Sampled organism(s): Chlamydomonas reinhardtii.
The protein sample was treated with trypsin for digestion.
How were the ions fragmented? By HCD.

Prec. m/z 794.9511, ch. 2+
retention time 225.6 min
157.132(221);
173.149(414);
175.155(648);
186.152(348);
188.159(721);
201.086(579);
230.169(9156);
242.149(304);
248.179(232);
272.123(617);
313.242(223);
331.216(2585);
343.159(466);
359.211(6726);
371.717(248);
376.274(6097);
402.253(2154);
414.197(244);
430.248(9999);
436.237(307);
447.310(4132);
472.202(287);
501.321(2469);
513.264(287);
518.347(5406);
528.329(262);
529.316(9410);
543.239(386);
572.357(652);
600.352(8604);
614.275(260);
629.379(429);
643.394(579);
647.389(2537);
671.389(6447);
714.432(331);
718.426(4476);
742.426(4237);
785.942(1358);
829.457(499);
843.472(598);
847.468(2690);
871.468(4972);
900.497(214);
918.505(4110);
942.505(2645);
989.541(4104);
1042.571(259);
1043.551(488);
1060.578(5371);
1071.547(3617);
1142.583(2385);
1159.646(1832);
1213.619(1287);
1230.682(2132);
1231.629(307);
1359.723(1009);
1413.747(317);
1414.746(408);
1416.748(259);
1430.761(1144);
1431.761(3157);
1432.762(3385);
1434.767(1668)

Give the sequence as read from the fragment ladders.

Converting the precursor at m/z 794.9511 (2+) to neutral mass gives 1587.888 Da.

Series: y; read from: C-terminus; start: water plus a proton (19.018):
y1 376.274: +357.256 = K(+229.16)
y2 447.310: +71.036 = A
y3 518.347: +71.037 = A
y4 647.389: +129.042 = E
y5 718.426: +71.037 = A
y6 847.468: +129.042 = E
y7 918.505: +71.037 = A
y8 989.541: +71.036 = A
y9 1060.578: +71.037 = A
y10 1159.646: +99.068 = V
y11 1230.682: +71.036 = A
The last y ion falls 358.21 short of MH+, which corresponds to E with the terminal +229.16

Take a proton (1.007) as the start and read the b series from the N-terminus:
b1 359.211: +358.204 = E with the terminal +229.16
b2 430.248: +71.037 = A
b3 529.316: +99.068 = V
b4 600.352: +71.036 = A
b5 671.389: +71.037 = A
b6 742.426: +71.037 = A
b7 871.468: +129.042 = E
b8 942.505: +71.037 = A
b9 1071.547: +129.042 = E
b10 1142.583: +71.036 = A
b11 1213.619: +71.036 = A
Taking water and the last b ion from MH+ leaves 357.27 = K(+229.16)

(+229.16)-EAVAAAEAEAAK(+229.16), calculated mass 1587.887 Da, is the peptide that was matched.

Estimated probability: 99%
Ion assignments: 201.086 internal AE | 230.169 tag ion | 242.149 internal AVA | 272.123 internal AAE | 331.216 a1 | 343.159 internal AAAE | 359.211 b1 | 376.274 y1 | 402.253 a2 | 430.248 b2 | 447.310 y2 | 501.321 a3 | 518.347 y3 | 529.316 b3 | 572.357 a4 | 600.352 b4 | 629.379 y4-H2O | 643.394 a5 | 647.389 y4 | 671.389 b5 | 714.432 a6 | 718.426 y5 | 742.426 b6 | 785.942 precursor-H2O^2 | 829.457 y6-H2O | 843.472 a7 | 847.468 y6 | 871.468 b7 | 900.497 y7-H2O | 918.505 y7 | 942.505 b8 | 989.541 y8 | 1042.571 y9-H2O | 1043.551 y9-NH3 | 1060.578 y9 | 1071.547 b9 | 1142.583 b10 | 1159.646 y10 | 1213.619 b11 | 1230.682 y11